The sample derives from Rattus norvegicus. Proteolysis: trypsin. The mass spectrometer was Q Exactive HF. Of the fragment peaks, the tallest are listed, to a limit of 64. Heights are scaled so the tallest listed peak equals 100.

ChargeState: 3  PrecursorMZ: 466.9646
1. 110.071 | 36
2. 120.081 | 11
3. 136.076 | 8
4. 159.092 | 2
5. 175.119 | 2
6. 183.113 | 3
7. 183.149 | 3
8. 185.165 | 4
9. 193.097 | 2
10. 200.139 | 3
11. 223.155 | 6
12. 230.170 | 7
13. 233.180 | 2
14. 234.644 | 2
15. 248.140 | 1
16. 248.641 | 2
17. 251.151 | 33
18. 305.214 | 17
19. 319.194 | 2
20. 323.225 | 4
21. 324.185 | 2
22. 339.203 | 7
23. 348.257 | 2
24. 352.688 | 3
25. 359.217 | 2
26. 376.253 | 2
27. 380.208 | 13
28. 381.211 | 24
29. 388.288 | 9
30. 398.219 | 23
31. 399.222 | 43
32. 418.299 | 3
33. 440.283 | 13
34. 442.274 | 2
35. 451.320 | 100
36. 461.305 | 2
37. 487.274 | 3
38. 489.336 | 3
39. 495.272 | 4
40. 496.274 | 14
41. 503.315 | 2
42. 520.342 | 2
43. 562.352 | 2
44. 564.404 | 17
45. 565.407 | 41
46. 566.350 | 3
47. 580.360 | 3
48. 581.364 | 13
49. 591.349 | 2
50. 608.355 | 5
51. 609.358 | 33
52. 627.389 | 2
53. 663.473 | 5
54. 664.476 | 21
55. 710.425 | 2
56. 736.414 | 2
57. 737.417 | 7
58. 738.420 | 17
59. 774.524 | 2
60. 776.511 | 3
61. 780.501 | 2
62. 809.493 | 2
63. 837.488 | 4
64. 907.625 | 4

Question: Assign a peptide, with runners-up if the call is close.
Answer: HLFPIQVIK[TMTpro] (high)

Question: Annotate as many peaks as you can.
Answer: 451.320 = y(1); 564.404 = y(2); 663.473 = y(3); 251.151 = b(2); 398.219 = b(3); 495.272 = b(4); 248.140 = b(4)^2+; 608.355 = b(5); 736.414 = b(6); 380.208 = b(3)-H2O; 223.155 = a(2); 580.360 = a(5); 339.203 = internal PIQ; 110.071 = immonium H; 120.081 = immonium F; 305.214 = whole tag

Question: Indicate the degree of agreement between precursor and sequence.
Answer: The expected m/z is 466.9646, making the error 0.0 ppm.

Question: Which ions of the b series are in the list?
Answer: b2, b3, b4, b5 and b6.

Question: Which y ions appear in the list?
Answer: y1, y2 and y3.